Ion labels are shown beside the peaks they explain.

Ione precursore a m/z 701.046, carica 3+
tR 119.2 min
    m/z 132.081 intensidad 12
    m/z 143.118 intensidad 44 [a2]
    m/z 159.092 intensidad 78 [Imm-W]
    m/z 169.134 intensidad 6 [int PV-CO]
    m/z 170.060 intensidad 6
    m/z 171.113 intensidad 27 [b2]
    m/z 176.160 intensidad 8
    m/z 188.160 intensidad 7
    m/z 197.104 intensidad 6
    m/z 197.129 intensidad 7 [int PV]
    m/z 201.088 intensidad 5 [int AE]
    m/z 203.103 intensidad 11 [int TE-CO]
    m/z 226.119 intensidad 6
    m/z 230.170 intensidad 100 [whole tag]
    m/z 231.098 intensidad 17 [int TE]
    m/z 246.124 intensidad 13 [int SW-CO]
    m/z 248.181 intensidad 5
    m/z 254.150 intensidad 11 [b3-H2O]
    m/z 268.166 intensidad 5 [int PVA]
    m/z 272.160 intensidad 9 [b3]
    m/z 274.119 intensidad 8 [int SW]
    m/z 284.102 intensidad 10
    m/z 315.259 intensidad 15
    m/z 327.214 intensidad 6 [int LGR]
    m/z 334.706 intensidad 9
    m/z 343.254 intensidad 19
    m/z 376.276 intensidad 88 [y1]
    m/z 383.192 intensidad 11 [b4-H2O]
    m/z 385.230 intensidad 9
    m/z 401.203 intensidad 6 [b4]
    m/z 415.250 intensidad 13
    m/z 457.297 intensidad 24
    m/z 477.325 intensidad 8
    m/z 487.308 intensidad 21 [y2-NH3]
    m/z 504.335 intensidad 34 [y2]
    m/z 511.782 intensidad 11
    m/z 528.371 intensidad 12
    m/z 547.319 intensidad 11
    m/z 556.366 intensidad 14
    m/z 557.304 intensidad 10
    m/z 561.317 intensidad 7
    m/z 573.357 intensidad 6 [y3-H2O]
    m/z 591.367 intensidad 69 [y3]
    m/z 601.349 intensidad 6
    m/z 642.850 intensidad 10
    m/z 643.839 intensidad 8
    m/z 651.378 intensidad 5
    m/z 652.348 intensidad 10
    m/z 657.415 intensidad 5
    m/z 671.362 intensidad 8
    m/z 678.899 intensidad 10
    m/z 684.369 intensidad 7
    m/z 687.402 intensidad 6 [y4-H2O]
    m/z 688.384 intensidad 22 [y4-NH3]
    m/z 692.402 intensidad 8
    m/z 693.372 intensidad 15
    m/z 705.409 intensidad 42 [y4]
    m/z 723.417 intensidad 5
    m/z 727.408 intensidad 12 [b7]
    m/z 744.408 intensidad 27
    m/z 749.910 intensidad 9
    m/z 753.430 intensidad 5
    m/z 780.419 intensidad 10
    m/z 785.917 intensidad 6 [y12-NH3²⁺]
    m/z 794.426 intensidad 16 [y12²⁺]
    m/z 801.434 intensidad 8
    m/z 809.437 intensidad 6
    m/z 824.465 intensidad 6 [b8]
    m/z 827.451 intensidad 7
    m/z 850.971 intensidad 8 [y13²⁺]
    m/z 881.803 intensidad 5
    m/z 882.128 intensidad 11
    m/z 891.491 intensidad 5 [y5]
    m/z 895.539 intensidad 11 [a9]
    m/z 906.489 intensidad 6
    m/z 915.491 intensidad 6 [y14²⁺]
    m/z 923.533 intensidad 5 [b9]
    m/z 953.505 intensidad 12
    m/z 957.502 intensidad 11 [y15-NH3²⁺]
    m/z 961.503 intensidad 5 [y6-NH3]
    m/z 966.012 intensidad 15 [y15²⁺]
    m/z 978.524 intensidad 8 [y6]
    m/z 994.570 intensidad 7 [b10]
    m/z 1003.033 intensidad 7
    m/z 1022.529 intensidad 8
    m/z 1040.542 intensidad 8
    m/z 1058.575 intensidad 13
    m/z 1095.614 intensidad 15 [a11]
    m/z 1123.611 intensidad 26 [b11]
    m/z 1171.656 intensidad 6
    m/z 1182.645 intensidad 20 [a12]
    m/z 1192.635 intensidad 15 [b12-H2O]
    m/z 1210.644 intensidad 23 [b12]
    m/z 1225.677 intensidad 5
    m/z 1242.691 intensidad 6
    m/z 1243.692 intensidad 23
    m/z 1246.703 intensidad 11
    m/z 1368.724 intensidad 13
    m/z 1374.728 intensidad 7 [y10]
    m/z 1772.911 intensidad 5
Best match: AVTELGRPVAESWNSQK(tmt), secure
Elemental formula: C89[13C]4H150N25[15N]O29
Cleavages seen: 14 of 16
Protein: HLA class II histocompatibility antigen, DR beta 3 chain (HLA-DRB3, P79483)
Protein positions: 78-94
Neutral mass: 2100.116 Da
Residues the ladder does not order: A1-V2, G6-R7

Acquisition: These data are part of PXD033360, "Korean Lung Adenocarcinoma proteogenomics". Sample organism: Homo sapiens. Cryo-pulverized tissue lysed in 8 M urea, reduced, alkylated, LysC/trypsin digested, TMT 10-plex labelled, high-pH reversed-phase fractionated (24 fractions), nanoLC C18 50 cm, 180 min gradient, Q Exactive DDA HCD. Conditions of this sample: material: lung tissue; clinical group: never-smoker lung adenocarcinoma without EGFR or ALK alteration; extract: tryptic peptides, high-pH reversed-phase fraction, global proteome; fraction: 8. Protein cleavage by trypsin. Fragmentation: HCD; instrument: Q Exactive.